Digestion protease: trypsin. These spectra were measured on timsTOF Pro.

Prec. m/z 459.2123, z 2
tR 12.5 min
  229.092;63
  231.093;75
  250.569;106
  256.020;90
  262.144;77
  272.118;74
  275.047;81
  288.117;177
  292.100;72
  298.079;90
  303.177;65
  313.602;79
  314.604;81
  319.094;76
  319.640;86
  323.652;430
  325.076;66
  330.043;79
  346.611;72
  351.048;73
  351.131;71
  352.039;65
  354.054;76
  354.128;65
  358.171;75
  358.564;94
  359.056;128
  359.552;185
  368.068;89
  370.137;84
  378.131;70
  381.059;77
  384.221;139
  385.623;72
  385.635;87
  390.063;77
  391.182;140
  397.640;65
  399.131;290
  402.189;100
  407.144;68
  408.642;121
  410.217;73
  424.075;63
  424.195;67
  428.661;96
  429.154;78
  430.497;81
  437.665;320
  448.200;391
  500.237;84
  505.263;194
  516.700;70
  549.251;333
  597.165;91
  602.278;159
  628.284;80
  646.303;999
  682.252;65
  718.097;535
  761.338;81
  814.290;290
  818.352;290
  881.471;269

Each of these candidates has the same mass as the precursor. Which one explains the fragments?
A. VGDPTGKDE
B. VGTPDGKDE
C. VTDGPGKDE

A

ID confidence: 0.99
Peaks accounted for: y6++ (323.652), int(PTGK) (384.221), y3+ (391.182), y4+ (448.200), y5+ (549.251), y6+ (646.303), y7+ (761.338), y8+ (818.352)